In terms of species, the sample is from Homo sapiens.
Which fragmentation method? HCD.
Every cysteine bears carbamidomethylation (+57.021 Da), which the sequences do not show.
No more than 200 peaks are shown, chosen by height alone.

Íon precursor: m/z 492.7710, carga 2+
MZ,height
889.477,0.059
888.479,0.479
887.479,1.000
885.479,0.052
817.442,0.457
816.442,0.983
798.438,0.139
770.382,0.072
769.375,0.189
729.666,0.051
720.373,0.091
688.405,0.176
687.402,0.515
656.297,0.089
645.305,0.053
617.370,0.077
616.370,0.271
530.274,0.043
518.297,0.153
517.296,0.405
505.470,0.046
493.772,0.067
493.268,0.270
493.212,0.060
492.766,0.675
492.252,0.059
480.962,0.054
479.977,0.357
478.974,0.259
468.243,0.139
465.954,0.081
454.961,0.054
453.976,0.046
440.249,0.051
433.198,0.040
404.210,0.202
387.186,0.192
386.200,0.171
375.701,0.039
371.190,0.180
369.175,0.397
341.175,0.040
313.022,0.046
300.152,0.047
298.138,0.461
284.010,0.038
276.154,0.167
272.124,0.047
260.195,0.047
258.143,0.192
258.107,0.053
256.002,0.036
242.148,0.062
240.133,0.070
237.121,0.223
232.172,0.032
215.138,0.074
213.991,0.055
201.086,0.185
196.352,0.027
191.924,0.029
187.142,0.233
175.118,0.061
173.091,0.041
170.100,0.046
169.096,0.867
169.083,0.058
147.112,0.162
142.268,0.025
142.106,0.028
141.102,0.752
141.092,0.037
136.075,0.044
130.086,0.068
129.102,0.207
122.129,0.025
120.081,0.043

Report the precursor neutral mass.
The neutral mass is 983.527 Da, from (m/z − 1.00728) × 2.

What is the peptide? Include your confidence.
PAEAVLQEK [firm]

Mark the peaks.
ion	m/z
y8	887.479
y7	816.442
b2	169.096
a2	141.102
parent²⁺	492.766
y6	687.402
y8 M+1	888.479
b3	298.138
y7 M+1	817.442
y4	517.296
b4	369.175
y5	616.370
parent²⁺ M+1	493.268
y1-H2O	129.102
y3	404.210
y2-H2O	258.143
y3-NH3	387.186
internal AE	201.086
internal LQE	371.190
y6 M+1	688.405
y3-H2O	386.200
y2	276.154
y1	147.112
y4 M+1	518.297
b5	468.243
y7-H2O	798.438
y5 M+1	617.370
y1-NH3	130.086
parent²⁺ M+2	493.772
internal LQ	242.148
y8 M+2	889.477
internal QE	258.107
a5	440.249
internal EAV	300.152
internal AEA	272.124
b2 M+1	170.100
internal AE-CO	173.091
a2 M+1	142.106

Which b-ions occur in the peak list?
b2, b3, b4 and b5.

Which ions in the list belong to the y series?
y1, y2, y3, y4, y5, y6, y7 and y8.

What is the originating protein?
F-box/WD repeat-containing protein 1A (BTRC, Q9Y297), residues 3 to 11.

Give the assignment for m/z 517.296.
That's y4 at m/z 517.296, in other words the last 4 residues (LQEK), charge 1+.